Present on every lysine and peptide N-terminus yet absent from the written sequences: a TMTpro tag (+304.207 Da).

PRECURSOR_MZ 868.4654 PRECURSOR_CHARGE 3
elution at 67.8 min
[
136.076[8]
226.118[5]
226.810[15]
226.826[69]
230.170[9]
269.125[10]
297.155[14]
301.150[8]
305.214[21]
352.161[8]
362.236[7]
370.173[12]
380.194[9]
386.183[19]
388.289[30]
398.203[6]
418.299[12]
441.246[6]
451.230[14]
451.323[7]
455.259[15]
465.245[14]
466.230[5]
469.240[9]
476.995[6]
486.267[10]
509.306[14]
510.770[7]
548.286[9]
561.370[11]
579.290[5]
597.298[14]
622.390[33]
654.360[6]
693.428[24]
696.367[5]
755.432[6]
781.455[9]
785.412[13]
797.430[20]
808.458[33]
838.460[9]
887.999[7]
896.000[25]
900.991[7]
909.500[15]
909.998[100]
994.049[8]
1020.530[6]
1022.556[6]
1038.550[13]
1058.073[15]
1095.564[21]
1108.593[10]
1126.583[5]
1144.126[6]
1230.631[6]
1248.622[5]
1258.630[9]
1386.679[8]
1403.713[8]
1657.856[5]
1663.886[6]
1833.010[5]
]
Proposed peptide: GFIADTEGYQKPAGATAQVA
Certainty: 0.99
Other candidates: none
Modified residues: only the fixed ones; Formula: C104[13C]14H185N25[15N]4O36; Theoretical neutral mass: 2602.3888 Da; Mass error: -5.5 ppm; Source protein: Aconitate hydratase A (leuC, Q6MJJ3); Protein's organism: Bdellovibrio bacteriovorus; Neutral mass: 2602.374 Da; Peptide ends: one end was not made by the enzyme
Peak assignments:
[
136.076[8] (immonium Y)
226.118[5] (internal-PAG)
226.810[15] (unknown)
226.826[69] (unknown)
230.170[9] (unknown)
269.125[10] (unknown)
297.155[14] (internal-PAGA)
301.150[8] (internal-TAQ)
305.214[21] (tag ion)
352.161[8] (unknown)
362.236[7] (b1)
370.173[12] (unknown)
380.194[9] (unknown)
386.183[19] (unknown)
388.289[30] (unknown)
398.203[6] (internal-PAGAT)
418.299[12] (unknown)
441.246[6] (unknown)
451.230[14] (unknown)
451.323[7] (unknown)
455.259[15] (unknown)
465.245[14] (unknown)
466.230[5] (unknown)
469.240[9] (internal-PAGATA)
476.995[6] (unknown)
486.267[10] (unknown)
509.306[14] (b2)
510.770[7] (unknown)
548.286[9] (unknown)
561.370[11] (internal-QK)
579.290[5] (unknown)
597.298[14] (unknown)
622.390[33] (b3)
654.360[6] (unknown)
693.428[24] (b4)
696.367[5] (unknown)
755.432[6] (unknown)
781.455[9] (internal-GYQK)
785.412[13] (y9)
797.430[20] (unknown)
808.458[33] (b5)
838.460[9] (unknown)
887.999[7] (unknown)
896.000[25] (unknown)
900.991[7] (b11-H2O++)
909.500[15] (b6)
909.998[100] (b11++)
994.049[8] (b13++)
1020.530[6] (b7-H2O)
1022.556[6] (b14++)
1038.550[13] (b7)
1058.073[15] (b15++)
1095.564[21] (b8)
1108.593[10] (b16++)
1126.583[5] (unknown)
1144.126[6] (b17++)
1230.631[6] (a9)
1248.622[5] (unknown)
1258.630[9] (b9)
1386.679[8] (b10)
1403.713[8] (unknown)
1657.856[5] (unknown)
1663.886[6] (unknown)
1833.010[5] (unknown)
]

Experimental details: Digestion enzyme: trypsin. Instrument | Orbitrap Fusion Lumos.